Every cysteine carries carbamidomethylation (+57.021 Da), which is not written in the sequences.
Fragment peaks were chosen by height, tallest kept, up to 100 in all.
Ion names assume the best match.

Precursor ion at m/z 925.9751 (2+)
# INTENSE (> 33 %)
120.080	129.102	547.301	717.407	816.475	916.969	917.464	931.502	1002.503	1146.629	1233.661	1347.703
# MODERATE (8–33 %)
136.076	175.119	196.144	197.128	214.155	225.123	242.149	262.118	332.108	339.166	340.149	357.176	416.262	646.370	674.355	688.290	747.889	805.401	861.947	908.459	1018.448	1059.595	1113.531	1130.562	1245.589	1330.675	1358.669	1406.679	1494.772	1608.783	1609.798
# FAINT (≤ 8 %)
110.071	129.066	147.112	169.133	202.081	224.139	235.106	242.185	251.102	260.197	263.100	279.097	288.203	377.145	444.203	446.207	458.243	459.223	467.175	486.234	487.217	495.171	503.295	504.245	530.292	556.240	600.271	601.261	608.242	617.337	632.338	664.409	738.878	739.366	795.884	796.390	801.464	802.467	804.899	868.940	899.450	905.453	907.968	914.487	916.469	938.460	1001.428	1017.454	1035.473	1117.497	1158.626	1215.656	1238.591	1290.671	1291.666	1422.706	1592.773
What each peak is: 120.080 [imm. F]; 175.119 [y(1)]; 202.081 [internal NS]; 214.155 [a(2)]; 224.139 [b(2)-18]; 225.123 [b(2)-17]; 242.149 [b(2)]; 262.118 [internal FN]; 288.203 [y(2)]; 339.166 [b(3)-18]; 340.149 [b(3)-17]; 357.176 [b(3)]; 377.145 [internal DFN]; 416.262 [y(3)]; 486.234 [b(4)-18]; 487.217 [b(4)-17]; 504.245 [b(4)]; 547.301 [y(4)]; 600.271 [b(5)-18]; 601.261 [b(5)-17]; 617.337 [y(11)^2]; 646.370 [y(5)]; 674.355 [y(12)^2]; 688.290 [b(6)-17]; 717.407 [y(6)]; 738.878 [y(13)-18^2]; 747.889 [y(13)^2]; 796.390 [y(14)-18^2]; 805.401 [y(14)^2]; 816.475 [y(7)]; 861.947 [y(15)^2]; 916.969 [parent-18^2]; 917.464 [parent-17^2]; 931.502 [y(8)]; 1017.454 [b(9)-18]; 1018.448 [b(9)-17]; 1035.473 [b(9)]; 1059.595 [y(9)]; 1146.629 [y(10)]; 1215.656 [y(11)-18]; 1233.661 [y(11)]; 1330.675 [y(12)-17]; 1347.703 [y(12)]; 1494.772 [y(13)]; 1592.773 [y(14)-17]; 1609.798 [y(14)]
Ranking:
1. QLDFNSSKDVAVMQLR (99%)
Formula: C79H131N23O26S
Calculated monoisotopic mass: 1849.9356 Da
Backbone bonds with an ion: 15 of 15
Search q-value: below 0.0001
Measured neutral mass: 1849.936 Da
Order not fixed by the main ion series: none

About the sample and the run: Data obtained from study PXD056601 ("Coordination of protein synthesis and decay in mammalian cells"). The sample derives from Mus musculus. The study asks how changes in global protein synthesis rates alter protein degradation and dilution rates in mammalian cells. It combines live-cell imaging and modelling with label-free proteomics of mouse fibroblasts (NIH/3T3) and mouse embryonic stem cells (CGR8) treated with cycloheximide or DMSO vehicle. The proteins had been digested by trypsin. Precursors were fragmented using HCD; instrument: Orbitrap Exploris 480.